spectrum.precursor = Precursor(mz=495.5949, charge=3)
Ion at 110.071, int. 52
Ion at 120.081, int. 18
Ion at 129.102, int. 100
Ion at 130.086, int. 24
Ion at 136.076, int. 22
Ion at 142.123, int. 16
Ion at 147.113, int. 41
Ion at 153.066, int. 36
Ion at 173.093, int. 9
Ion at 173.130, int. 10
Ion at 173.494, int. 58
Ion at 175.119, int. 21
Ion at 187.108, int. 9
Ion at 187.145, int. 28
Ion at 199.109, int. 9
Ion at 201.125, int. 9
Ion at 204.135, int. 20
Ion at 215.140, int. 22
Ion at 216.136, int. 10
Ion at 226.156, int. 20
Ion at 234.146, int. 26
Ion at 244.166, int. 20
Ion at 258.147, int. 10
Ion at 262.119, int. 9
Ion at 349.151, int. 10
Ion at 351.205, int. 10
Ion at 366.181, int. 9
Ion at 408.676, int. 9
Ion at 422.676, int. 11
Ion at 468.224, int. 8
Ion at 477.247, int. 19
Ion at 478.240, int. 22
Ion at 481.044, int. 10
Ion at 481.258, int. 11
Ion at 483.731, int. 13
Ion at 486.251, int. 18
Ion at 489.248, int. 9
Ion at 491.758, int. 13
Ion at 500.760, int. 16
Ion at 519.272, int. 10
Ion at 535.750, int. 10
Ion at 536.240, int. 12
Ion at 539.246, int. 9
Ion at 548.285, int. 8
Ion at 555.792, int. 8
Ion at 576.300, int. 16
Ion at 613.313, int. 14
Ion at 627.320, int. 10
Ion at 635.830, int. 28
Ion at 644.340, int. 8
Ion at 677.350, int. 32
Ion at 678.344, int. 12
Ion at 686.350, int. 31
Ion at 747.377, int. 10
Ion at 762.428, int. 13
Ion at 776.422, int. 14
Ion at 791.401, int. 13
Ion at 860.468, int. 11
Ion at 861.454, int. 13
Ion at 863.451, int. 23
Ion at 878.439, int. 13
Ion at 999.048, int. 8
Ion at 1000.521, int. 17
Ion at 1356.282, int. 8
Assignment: ITAAQHSVTGS[Formyl]AVSK (0.85)
Modified residues: formylation on S11 | Monoisotopic mass: 1483.7631 Da | Mass error: -0.1 ppm | Protein's organism: Homo sapiens | Measured neutral mass: 1483.763 Da
Annotated peaks: {"imm(H)": 110.071, "y1-H2O+": 129.102, "y1-NH3+": 130.086, "y1+": 147.113, "a2+": 187.145, "b2+": 215.140, "y2-H2O+": 216.136, "y2+": 234.146, "int. VTG": 258.147, "y10-H2O++": 491.758, "y10++": 500.760, "y5+": 519.272, "y11-H2O++": 555.792, "y6+": 576.300, "y13-NH3++": 627.320, "y13++": 635.830, "y7+": 677.350, "y14++": 686.350, "y8+": 776.422, "b8-NH3+": 791.401, "y9+": 863.451, "y10+": 1000.521}

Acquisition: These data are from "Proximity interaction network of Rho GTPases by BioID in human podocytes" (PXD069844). Organism(s): Homo sapiens. Conditions of this sample: material: immortalized podocytes, streptavidin pulldown; treatment: BioID bait Rac1; genotype: wild type. Peptides were produced with trypsin as the protease. The instrument was Orbitrap Fusion.